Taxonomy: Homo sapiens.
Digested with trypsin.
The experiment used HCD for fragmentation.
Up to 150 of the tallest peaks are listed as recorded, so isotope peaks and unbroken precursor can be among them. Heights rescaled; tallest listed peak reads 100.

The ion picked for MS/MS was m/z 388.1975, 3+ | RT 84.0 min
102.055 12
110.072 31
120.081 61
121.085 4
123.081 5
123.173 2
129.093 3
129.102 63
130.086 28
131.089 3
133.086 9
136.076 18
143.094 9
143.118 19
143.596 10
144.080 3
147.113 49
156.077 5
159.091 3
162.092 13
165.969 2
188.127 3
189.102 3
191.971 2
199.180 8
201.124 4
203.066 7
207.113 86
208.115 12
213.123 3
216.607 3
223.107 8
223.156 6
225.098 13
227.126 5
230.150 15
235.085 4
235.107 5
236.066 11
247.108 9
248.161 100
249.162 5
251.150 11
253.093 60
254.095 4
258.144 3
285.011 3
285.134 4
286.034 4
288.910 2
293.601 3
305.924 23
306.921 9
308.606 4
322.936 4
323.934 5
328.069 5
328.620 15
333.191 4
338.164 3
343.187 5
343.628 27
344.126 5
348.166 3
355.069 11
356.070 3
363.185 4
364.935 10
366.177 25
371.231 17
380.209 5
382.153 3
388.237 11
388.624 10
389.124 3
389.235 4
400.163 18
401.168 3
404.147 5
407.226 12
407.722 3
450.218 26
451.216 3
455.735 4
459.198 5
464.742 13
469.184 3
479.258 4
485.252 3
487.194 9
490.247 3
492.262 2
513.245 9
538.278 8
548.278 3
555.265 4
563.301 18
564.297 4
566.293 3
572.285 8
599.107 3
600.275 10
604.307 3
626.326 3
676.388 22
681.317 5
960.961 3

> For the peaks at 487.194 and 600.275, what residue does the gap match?
Spacing 113.081 -> leucine or isoleucine (L/I), residue mass 113.084.

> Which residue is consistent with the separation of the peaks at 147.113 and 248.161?
They sit 101.048 apart, and that matches threonine (T) (residue mass 101.048).

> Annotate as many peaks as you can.
immonium H 110.072, immonium F 120.081, immonium F M+1 121.085, y1-H2O 129.102, y1-NH3 130.086, y1-NH3 M+1 131.089, y1 147.113, int IS 201.124, int SD 203.066, a2 207.113, a2 M+1 208.115, y4-H2O++ 216.607, int HL-CO 223.156, int DH-CO 225.098, y2-H2O 230.150, b2 235.107, y2 248.161, y2 M+1 249.162, int HL 251.150, int DH 253.093, int DH M+1 254.095, y3 363.185, int DHL 366.177, int FDH 400.163, int FDH M+1 401.168, y7++ 407.226, y4 450.218, y8-H2O++ 455.735, a4 459.198, y8++ 464.742, b4-H2O 469.184, int DHLI 479.258, b4 487.194, int FDHL 513.245, y9++ 538.278, y5 563.301, a5 572.285, b5 600.275, y6 676.388

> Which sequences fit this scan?
SFDHLISDTK
Estimated probability: 0.99
Close rivals: none found

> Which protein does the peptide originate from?
Neurofibromin (NF1, P21359), residues 2543 to 2552.